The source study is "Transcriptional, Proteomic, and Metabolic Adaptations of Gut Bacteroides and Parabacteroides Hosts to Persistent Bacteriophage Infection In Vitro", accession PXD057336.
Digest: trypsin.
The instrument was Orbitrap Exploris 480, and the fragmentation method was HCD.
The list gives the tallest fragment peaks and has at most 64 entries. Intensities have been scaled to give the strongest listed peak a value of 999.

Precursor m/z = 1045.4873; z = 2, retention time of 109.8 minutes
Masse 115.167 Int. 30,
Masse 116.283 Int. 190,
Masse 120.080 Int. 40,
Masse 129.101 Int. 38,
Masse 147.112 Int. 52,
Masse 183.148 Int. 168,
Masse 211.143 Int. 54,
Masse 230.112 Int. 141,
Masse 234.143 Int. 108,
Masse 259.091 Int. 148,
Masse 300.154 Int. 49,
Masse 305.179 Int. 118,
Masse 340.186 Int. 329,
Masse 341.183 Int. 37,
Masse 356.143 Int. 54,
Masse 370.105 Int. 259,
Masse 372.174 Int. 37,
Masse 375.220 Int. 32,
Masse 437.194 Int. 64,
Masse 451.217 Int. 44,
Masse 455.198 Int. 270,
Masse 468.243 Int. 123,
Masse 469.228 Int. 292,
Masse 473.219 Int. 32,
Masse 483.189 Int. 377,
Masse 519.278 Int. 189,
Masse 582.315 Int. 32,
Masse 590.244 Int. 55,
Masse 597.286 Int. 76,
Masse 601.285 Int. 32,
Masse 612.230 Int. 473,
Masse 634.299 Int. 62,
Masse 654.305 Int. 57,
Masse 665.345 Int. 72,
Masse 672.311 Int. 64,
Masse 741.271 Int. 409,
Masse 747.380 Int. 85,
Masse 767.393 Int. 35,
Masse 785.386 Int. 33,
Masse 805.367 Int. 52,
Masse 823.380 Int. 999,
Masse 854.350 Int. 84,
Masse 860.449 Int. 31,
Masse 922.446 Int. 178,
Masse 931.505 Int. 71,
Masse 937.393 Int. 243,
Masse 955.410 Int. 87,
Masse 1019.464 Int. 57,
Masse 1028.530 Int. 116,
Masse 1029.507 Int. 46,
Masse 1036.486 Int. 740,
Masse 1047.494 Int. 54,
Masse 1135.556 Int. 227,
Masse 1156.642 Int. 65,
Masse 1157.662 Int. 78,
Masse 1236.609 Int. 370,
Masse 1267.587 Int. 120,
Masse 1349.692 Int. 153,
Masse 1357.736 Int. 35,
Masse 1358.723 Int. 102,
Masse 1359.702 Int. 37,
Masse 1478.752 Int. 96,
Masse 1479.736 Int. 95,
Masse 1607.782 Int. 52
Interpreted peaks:
| m/z | ion |
|---|---|
| 147.112 | y1 +K |
| 234.143 | y2 +S |
| 305.179 | y3 +A |
| 468.243 | y4 +Y |
| 597.286 | y5 +E |
| 823.380 | y7 +PE |
| 922.446 | y8 +V |
| 1036.486 | y9 +N |
| 1135.556 | y10 +V |
| 1236.609 | y11 +T |
| 1349.692 | y12 +L |
| 1478.752 | y13 +E |
| 1607.782 | y14 +E |
| 370.105 | b3 +C[Pyro-carbamidomethyl]EP |
| 483.189 | b4 +I |
| 612.230 | b5 +E |
| 741.271 | b6 +E |
| 854.350 | b7 +L |
| 955.410 | b8 +T |
| 1267.587 | b11 +VNV |
| 129.101 | y1-H2O |
| 451.217 | y4-NH3 |
| 805.367 | y7-H2O |
| 1019.464 | y9-NH3 |
| 937.393 | b8-H2O |
| 183.148 | internal-PI-CO |
| 211.143 | internal-PI |
| 259.091 | internal-EE |
| 340.186 | internal-EPI |
| 356.143 | internal-PEE |
| 372.174 | internal-IEE |
| 469.228 | internal-EPIE |
| 473.219 | internal-EELT |
| 582.315 | internal-PIEEL |
| 590.244 | internal-PEEYA |
Assignment: C[Pyro-carbamidomethyl]EPIEELTVNVPEEYASK (prob. 70%)